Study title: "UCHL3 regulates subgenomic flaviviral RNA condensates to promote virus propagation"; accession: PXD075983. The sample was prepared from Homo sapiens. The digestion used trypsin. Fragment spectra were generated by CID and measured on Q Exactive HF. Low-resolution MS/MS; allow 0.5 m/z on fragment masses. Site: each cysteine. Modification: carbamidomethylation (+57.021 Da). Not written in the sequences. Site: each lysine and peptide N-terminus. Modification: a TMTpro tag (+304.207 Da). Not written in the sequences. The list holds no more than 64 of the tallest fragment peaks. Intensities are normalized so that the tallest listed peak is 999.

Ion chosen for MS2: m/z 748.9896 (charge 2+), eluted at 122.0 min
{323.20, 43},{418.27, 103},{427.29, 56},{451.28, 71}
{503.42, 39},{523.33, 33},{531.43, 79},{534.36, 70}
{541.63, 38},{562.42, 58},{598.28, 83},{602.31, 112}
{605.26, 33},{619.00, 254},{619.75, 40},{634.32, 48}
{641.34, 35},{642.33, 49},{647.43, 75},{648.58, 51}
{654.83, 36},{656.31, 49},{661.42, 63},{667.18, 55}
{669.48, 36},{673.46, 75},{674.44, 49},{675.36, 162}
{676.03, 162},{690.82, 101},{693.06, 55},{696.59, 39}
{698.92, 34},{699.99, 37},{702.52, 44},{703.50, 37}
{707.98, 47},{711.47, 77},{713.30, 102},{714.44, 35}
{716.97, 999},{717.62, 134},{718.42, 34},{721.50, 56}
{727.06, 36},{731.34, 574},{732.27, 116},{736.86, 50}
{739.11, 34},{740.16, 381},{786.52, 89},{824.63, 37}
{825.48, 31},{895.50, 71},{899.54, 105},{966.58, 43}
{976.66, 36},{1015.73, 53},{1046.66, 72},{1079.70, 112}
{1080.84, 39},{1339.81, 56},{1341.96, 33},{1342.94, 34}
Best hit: ILAAIIM[Oxidation]K
Confidence: 99%
Modified residues: oxidation on M7; Precursor error: -0.7 ppm; Explained intensity: 27%; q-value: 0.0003; Protein's organism: Homo sapiens; Residues the ladder does not order: none
Peaks accounted for:
  418.27 b1
  451.28 y1
  503.42 a2
  531.43 b2
  598.28 y2
  602.31 b3
  673.46 b4
  711.47 y3
  740.16 parent-H2O 2+
  786.52 b5
  824.63 y4
  895.50 y5
  899.54 b6
  966.58 y6
  1046.66 b7
  1079.70 y7
  1080.84 y7 13C